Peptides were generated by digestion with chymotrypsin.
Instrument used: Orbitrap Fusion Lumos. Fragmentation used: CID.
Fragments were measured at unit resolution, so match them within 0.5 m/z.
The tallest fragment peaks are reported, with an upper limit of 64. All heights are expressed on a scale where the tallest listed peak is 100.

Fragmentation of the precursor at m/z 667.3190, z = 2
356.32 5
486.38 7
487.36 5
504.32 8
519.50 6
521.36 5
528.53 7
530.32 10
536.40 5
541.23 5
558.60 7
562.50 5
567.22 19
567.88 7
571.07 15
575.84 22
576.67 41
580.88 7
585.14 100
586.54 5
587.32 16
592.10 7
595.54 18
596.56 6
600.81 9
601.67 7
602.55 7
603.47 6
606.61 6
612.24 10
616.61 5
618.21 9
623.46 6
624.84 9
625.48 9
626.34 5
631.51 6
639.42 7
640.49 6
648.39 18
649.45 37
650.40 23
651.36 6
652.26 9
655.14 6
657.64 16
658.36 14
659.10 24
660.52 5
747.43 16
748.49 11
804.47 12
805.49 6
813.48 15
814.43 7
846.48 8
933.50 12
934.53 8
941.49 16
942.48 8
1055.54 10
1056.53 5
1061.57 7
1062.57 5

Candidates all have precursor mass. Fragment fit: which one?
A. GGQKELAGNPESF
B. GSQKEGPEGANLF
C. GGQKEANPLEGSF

Answer B: GSQKEGPEGANLF. b and y ions that find a matching peak: 3 for A, 14 for B and 4 for C.

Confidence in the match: confident, 99%
Peak annotations:
* 585.14 = b12(2+)
* 650.40 = y6
* 595.54 = y11(2+)
* 747.43 = y7
* 941.49 = b10
* 587.32 = b6
* 813.48 = b8
* 658.36 = precursor-H2O(2+)
* 933.50 = y9
* 804.47 = y8
* 1055.54 = b11
* 530.32 = b5
* 934.53 = y9 iso1
* 942.48 = b10 iso1
* 504.32 = y5-NH3
* 1061.57 = y10
* 814.43 = b8 iso1
* 805.49 = y8 iso1
* 651.36 = y6 iso1
* 521.36 = y5
* 1056.53 = b11 iso1
* 1062.57 = y10 iso1